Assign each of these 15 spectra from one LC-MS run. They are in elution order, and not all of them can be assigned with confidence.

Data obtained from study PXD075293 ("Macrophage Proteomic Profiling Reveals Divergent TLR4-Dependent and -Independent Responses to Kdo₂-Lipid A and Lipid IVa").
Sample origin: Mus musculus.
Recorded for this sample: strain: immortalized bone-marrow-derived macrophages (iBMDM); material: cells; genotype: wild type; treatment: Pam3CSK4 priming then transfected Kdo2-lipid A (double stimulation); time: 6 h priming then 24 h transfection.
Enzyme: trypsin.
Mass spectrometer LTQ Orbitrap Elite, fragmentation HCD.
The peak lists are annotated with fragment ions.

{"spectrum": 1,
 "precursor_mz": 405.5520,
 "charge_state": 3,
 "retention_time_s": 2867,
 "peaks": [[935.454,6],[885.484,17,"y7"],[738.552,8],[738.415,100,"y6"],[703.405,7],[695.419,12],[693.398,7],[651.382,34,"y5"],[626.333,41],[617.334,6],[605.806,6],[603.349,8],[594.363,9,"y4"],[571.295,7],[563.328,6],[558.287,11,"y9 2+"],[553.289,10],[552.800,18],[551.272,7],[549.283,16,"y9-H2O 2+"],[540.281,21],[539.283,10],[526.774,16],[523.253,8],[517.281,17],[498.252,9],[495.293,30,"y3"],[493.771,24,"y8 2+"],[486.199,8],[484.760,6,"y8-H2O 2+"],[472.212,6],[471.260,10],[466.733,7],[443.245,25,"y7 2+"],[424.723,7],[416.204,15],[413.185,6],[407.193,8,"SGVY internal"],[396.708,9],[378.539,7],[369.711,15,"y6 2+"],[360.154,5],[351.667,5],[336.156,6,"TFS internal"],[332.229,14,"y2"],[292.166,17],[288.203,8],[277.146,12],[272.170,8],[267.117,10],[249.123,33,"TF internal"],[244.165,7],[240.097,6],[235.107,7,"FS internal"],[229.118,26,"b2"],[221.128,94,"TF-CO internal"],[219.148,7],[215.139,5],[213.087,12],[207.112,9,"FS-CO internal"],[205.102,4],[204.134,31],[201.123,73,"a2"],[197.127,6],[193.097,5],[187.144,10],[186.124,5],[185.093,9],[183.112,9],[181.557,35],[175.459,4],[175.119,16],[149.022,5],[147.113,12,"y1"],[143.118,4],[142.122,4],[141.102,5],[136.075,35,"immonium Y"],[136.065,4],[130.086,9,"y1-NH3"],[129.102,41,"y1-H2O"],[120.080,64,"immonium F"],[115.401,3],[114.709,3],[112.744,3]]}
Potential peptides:
- VETFSGVYK(+57.02)K | fair, 75%

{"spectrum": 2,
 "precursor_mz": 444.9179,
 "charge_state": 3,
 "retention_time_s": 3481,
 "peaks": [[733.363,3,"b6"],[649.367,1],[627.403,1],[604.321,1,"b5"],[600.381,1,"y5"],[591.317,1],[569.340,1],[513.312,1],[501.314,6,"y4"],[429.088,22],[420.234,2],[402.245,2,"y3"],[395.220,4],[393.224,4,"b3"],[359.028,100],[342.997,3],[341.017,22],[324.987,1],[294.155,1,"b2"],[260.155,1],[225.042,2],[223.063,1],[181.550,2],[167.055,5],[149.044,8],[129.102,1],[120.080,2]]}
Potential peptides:
- (+57.02)-HVVPNEVVVQR | speculative, 25%
- H(+57.02)VVPNEVVVQR | speculative, 10%
The fragments leave the site open.

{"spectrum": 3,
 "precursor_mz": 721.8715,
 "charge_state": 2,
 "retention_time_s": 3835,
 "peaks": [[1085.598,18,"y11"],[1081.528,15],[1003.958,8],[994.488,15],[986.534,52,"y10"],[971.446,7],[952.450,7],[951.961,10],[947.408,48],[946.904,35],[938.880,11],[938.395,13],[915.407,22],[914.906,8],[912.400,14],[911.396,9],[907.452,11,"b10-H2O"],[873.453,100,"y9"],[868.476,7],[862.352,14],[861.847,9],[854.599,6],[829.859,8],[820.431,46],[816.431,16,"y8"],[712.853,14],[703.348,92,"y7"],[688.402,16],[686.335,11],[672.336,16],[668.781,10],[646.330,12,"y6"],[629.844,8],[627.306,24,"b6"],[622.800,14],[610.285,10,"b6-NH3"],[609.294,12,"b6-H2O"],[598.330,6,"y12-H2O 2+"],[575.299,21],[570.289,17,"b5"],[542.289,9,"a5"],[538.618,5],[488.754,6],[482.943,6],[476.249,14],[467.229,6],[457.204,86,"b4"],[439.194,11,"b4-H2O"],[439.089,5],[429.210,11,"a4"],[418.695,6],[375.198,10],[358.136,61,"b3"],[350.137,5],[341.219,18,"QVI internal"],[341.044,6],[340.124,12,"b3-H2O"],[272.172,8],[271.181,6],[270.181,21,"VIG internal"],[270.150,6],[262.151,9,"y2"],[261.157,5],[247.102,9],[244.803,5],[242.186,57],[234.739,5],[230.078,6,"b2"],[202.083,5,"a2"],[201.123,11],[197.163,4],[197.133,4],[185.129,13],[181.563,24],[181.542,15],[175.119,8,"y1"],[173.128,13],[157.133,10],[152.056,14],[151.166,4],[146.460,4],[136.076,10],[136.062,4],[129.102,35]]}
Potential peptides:
- (+57.02)-DGQVIGIGAGQQSR | speculative, 35%
- D(+57.02)GQVIGIGAGQQSR | speculative, 30%
The fragments leave the site open.

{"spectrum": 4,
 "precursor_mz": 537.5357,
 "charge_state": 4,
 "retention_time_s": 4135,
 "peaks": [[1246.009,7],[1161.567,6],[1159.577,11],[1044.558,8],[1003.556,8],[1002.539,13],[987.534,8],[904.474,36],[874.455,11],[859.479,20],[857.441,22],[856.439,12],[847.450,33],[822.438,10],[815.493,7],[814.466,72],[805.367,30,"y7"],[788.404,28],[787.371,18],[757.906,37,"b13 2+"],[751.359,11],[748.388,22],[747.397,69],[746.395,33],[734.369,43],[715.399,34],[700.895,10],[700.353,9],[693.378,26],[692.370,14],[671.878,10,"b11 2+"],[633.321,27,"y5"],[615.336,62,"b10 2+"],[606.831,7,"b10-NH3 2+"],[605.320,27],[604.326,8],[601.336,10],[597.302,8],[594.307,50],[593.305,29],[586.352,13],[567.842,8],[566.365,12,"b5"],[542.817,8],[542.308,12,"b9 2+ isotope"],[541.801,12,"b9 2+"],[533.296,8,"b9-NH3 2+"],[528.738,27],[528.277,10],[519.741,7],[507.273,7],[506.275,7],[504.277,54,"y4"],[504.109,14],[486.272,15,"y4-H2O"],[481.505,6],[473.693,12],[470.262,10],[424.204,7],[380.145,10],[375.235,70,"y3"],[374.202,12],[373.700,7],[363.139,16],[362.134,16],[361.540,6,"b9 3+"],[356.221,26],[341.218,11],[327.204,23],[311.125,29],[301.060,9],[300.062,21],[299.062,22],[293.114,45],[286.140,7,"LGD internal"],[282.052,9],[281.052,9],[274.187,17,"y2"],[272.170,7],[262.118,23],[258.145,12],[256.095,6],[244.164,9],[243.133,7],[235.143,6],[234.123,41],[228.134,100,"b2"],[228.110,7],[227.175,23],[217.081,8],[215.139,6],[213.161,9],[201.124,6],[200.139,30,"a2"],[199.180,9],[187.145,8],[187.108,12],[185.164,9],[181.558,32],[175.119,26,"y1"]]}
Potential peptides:
- NLKPIKP(+15.99)M(+15.99)QFLGDEETVR | fair, 65%
- NLKP(+15.99)IKPM(+15.99)QFLGDEETVR | speculative, 10%
The fragments leave the site open.

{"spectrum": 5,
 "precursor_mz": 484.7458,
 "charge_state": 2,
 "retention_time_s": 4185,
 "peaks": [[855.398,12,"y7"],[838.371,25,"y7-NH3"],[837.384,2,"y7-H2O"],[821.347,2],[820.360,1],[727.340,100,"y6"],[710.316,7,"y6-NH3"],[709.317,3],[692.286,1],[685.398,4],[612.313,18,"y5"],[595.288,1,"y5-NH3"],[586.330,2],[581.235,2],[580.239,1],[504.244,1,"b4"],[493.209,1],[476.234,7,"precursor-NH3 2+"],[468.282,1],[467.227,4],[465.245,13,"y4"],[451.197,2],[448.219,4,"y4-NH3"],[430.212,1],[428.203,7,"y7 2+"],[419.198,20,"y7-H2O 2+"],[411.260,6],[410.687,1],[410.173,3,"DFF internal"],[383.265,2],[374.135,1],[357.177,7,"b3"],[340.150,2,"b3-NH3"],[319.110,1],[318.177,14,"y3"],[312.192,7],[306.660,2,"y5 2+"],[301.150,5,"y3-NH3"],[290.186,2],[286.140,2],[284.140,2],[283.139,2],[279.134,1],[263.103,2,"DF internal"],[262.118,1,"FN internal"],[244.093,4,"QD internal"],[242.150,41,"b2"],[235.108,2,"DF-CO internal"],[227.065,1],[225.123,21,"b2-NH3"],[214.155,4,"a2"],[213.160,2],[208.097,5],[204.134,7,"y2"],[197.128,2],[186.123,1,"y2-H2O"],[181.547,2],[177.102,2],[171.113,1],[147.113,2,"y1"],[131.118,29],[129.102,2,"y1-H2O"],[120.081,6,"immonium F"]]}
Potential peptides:
- LQDFFNGK | firm, 99%
Explained intensity: 78%
Order not shown by the fragments: none

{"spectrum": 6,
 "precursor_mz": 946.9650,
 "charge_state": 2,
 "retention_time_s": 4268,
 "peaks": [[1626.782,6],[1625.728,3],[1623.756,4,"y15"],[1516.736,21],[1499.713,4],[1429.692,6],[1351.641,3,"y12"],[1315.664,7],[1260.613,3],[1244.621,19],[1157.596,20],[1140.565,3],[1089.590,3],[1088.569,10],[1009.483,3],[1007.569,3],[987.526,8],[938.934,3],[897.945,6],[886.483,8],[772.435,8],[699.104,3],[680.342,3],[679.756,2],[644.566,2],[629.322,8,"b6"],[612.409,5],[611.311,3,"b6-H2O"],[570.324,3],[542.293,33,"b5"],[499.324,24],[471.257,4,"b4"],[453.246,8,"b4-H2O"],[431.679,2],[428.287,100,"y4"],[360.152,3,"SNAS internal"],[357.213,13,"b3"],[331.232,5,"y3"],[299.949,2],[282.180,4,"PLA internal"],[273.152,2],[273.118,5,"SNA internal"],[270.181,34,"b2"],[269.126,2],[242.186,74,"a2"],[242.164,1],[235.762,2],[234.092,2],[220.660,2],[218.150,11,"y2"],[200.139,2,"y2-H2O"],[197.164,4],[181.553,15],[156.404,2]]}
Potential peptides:
- (+57.02)-IVSNASC(+57.02)TTNC(+57.02)LSPLAK | fair, 75%

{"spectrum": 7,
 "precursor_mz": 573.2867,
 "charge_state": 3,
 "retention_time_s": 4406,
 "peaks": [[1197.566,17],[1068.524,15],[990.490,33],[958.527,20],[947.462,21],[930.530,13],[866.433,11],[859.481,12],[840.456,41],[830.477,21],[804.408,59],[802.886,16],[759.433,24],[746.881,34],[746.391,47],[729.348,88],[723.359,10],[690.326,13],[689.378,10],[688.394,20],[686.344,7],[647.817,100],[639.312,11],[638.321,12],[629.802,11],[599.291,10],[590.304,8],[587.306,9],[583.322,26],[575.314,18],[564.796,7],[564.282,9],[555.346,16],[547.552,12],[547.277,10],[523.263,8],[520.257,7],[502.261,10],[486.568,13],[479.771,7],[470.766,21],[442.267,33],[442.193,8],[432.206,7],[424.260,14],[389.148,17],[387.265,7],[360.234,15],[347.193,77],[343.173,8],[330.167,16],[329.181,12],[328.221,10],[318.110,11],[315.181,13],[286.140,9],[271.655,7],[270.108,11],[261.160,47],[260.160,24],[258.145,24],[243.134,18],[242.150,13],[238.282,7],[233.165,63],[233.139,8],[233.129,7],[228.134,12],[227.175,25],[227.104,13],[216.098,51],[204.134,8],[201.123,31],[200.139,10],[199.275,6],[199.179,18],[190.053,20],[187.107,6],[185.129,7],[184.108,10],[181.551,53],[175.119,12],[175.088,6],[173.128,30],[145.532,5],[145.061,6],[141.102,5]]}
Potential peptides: unidentified

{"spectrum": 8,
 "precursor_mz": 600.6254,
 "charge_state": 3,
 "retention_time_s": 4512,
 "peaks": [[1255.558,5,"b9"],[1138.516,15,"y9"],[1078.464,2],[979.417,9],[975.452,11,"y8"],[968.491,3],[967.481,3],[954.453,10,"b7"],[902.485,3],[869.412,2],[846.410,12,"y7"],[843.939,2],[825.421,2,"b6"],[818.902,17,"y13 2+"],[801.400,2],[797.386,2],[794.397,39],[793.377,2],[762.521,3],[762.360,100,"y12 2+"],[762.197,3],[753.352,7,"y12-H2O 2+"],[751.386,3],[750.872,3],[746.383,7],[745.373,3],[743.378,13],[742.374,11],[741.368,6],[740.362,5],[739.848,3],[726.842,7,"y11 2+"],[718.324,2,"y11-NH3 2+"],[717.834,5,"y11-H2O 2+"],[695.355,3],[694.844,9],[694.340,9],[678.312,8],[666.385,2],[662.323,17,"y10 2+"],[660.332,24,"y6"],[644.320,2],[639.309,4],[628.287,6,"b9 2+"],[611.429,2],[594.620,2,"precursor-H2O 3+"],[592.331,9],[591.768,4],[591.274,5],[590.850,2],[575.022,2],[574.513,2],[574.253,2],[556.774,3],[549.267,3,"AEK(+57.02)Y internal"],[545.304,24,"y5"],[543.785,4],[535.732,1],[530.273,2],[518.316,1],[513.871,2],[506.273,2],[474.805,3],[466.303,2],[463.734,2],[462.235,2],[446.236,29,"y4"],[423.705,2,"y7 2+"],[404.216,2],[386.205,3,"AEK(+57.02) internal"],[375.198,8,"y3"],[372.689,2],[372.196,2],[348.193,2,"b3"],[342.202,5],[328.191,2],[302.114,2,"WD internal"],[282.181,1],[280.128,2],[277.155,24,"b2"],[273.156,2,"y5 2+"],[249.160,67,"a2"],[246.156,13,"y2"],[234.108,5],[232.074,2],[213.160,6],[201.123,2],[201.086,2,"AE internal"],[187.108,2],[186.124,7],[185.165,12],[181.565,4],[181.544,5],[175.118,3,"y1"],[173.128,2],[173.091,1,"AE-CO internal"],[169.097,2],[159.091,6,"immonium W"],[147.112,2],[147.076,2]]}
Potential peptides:
- YLAEK(+57.02)YEWDVAEAR | good, 85%
Explained intensity: 60%
Protein's organism: Mus musculus
Order not shown by the fragments: none

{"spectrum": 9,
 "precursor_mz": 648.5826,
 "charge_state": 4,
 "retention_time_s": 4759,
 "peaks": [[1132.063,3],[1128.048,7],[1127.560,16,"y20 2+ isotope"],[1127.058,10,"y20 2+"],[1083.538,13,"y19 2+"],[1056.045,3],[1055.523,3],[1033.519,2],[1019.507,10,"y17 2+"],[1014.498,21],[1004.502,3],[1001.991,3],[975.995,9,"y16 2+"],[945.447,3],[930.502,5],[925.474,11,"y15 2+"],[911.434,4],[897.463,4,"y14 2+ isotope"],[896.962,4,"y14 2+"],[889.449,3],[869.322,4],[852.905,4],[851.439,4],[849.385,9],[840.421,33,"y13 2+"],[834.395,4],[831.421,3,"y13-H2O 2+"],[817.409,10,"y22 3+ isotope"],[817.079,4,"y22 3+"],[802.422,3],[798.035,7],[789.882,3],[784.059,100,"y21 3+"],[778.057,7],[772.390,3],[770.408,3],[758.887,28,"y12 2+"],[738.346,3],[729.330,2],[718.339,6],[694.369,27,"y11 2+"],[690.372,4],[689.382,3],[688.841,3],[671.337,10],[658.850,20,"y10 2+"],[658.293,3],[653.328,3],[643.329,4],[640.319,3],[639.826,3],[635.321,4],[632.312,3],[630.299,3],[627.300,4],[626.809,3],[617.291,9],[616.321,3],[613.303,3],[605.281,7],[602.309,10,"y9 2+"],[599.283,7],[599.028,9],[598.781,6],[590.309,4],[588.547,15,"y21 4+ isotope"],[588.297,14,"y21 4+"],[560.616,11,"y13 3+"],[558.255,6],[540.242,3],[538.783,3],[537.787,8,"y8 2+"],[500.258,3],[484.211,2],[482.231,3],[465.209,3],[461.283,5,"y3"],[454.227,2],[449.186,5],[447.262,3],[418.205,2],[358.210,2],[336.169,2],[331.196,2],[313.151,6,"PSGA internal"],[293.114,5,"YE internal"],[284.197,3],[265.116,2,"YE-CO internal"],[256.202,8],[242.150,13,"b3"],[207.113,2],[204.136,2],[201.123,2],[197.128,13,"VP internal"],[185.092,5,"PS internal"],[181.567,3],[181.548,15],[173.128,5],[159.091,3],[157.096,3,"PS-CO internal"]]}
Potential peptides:
- AAVPSGASTGIYEALELRDNDK(+57.02)TR | fair, 70%

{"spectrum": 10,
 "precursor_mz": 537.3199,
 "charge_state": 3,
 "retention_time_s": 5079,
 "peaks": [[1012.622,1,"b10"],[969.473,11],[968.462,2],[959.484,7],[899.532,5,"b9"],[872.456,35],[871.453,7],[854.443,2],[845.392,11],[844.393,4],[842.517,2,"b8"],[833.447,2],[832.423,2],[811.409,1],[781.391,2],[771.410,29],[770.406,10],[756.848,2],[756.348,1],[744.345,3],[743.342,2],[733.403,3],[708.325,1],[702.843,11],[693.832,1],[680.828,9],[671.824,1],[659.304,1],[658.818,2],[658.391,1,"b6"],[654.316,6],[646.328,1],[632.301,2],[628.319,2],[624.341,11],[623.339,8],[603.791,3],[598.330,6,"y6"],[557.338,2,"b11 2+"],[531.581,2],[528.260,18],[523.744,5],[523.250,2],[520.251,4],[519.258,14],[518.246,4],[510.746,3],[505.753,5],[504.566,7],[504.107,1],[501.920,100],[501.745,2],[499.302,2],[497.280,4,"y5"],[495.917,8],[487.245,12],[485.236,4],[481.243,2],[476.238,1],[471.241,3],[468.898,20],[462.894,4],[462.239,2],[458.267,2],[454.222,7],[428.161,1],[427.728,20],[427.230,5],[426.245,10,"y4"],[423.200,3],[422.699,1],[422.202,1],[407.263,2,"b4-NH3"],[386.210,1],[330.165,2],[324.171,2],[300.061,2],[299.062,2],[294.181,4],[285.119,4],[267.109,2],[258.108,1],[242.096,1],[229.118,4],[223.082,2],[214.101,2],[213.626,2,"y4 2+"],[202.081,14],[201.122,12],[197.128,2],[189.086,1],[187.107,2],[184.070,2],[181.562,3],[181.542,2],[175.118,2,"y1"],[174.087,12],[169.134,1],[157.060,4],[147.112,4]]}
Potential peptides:
- KPVVSFIAGITAPPGR | speculative, 30%

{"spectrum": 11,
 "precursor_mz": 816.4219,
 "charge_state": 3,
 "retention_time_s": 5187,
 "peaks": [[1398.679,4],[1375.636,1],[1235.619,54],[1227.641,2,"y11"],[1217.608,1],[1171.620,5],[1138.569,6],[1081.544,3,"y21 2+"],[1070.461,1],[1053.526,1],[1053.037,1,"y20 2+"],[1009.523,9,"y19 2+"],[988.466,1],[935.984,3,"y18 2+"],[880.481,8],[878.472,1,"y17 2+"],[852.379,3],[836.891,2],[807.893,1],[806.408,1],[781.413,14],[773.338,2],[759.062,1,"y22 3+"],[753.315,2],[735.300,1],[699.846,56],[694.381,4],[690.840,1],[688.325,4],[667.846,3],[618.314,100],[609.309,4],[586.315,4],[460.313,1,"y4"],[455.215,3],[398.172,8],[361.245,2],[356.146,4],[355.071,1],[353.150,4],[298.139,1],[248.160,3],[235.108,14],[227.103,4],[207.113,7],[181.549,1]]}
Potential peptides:
- TAIGSFN(+0.98)GALSTVPVHEM(+15.99)GTTVIK | fair, 75%
- TAIGSFN(+0.98)GALSTVP(+15.99)VHEMGTTVIK | speculative, 5%
- TAIGSFN(+0.98)GALSTVPVH(+15.99)EMGTTVIK | speculative, 5%
The fragments leave the site open.

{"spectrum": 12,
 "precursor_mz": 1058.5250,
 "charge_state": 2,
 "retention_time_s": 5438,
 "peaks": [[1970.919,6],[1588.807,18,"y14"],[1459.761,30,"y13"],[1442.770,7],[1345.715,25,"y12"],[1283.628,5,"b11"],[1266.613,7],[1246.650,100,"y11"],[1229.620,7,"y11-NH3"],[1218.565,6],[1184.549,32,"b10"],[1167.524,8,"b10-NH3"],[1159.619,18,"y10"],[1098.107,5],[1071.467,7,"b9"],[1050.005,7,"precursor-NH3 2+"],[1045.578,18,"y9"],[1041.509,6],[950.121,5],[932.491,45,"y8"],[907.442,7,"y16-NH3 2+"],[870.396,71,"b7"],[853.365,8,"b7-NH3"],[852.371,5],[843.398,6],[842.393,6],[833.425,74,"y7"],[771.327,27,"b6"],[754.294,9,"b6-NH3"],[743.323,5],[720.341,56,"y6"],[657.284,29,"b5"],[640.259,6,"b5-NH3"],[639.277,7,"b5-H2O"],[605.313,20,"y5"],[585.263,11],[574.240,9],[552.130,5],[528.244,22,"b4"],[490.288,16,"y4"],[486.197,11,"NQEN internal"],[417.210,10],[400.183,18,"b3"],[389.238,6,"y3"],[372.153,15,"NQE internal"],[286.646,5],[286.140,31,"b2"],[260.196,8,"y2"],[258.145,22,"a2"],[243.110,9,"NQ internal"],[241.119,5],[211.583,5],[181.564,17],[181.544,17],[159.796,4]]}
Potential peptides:
- VE(+57.02)NQENVSNLVIDDTELK | tentative, 55%
- (+57.02)-VENQENVSNLVIDDTELK | speculative, 15%
The fragments leave the site open.

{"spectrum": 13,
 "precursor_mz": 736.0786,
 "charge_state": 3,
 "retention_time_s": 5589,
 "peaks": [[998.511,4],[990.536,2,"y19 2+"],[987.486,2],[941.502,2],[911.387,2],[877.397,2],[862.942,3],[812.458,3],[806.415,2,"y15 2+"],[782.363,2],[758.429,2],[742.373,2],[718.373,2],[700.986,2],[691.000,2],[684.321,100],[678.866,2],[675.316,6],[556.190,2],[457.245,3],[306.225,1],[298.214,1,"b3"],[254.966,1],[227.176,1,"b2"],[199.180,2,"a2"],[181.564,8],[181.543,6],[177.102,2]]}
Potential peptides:
- LLAALLE(+57.02)DEGGNGRPLLQAAK | speculative, 10%
- LLAALLEDE(+57.02)GGNGRPLLQAAK | speculative, 10%
- LLAALLED(+57.02)EGGNGRPLLQAAK | speculative, 10%
- LLAALLEDEGGNGRPLLQAAK(+57.02) | speculative, 5%
The fragments leave the site open.

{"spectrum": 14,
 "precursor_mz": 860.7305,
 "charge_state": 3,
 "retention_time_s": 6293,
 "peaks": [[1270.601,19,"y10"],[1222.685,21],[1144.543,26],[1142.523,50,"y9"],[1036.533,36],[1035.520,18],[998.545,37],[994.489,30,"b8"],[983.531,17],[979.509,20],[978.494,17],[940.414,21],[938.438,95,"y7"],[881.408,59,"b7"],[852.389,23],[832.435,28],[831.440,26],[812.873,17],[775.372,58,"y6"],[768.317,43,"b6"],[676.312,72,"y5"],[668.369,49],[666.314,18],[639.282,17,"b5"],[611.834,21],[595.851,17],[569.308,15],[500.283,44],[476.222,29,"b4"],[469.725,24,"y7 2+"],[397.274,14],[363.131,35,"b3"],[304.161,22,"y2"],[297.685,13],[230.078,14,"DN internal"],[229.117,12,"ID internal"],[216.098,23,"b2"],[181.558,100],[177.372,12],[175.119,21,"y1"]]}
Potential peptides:
- SQM(+15.99)IYEIIDNSQGFYVC(+57.02)P(+15.99)VER | fair, 70%

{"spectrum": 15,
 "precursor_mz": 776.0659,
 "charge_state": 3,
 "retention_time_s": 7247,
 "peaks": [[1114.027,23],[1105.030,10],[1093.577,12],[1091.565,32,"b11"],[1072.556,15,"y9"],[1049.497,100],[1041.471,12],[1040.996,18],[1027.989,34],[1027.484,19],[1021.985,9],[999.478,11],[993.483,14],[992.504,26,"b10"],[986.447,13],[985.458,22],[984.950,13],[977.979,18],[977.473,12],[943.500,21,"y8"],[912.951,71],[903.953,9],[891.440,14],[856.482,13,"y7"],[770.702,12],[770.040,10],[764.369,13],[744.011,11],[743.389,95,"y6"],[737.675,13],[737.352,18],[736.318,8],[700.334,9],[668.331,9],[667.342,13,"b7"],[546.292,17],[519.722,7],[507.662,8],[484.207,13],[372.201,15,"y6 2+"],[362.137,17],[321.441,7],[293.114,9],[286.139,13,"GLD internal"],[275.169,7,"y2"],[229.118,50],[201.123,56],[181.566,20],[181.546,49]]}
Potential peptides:
- (+57.02)-LGPGGLDPVEVYESLPEELQK | speculative, 25%
- LGPGGLD(+57.02)PVEVYESLPEELQK | speculative, 10%
The fragments leave the site open.